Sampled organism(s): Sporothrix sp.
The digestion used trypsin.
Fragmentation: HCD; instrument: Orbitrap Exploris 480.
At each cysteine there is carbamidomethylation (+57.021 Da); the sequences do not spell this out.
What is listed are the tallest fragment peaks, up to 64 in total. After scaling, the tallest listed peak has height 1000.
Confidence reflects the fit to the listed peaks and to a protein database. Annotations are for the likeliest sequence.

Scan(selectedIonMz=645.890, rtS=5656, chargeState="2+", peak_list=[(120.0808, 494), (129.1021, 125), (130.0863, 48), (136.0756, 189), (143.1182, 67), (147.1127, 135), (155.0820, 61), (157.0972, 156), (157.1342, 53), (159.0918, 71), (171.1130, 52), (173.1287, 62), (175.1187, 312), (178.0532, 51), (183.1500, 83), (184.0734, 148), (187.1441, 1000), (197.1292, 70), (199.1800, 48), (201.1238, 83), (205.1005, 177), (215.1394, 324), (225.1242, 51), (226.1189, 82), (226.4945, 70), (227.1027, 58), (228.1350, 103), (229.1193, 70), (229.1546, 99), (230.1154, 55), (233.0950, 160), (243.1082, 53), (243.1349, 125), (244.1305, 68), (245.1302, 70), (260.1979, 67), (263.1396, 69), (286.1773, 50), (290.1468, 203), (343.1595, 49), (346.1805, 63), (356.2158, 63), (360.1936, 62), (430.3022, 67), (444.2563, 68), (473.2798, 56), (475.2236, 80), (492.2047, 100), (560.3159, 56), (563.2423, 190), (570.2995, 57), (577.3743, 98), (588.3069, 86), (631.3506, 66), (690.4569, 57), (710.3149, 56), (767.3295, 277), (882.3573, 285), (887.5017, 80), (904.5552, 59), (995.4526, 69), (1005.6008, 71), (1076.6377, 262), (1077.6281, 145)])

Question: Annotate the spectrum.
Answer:
147.11 y_1 +K
260.20 y_2 +L
430.30 y_4 +GL
577.37 y_5 +F
690.46 y_6 +L
904.56 y_8 +DV
1005.60 y_9 +T
1076.64 y_10 +A
215.14 b_2 +TI
286.18 b_3 +A
129.10 y_1-H2O
130.09 y_1-NH3
197.13 b_2-H2O
187.14 a_2
120.08 immonium F

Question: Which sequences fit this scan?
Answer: TIATDVLFGLLK, 99%